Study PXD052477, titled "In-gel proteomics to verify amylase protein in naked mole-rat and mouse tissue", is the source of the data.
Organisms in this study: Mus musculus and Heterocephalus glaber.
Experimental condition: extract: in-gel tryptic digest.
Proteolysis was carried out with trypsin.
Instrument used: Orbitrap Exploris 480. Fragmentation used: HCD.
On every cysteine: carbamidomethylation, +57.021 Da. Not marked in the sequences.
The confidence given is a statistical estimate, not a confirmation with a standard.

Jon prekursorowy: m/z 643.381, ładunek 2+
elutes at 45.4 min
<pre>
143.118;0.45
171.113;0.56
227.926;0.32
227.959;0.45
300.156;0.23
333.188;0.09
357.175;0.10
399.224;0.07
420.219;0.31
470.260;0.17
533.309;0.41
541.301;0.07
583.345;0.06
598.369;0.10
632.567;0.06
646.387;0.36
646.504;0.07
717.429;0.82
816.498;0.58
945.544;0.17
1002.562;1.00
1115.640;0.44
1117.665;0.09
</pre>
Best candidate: AVLGEVALLSGTR 0.99
Elemental formula: C56H100N16O18
Share of listed intensity explained: 83%
Backbone bonds with an ion: 9 of 12
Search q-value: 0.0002
Ions assigned: 333.188 y3 +GTR, 420.219 y4 +S, 533.309 y5 +L, 646.387 y6 +L, 717.429 y7 +A, 816.498 y8 +V, 945.544 y9 +E, 1002.562 y10 +G, 1115.640 y11 +L, 171.113 b2 +AV, 470.260 b5 +LGE, 143.118 a2, 300.156 internal-LGE, 357.175 internal-GEVA, 399.224 internal-VLGE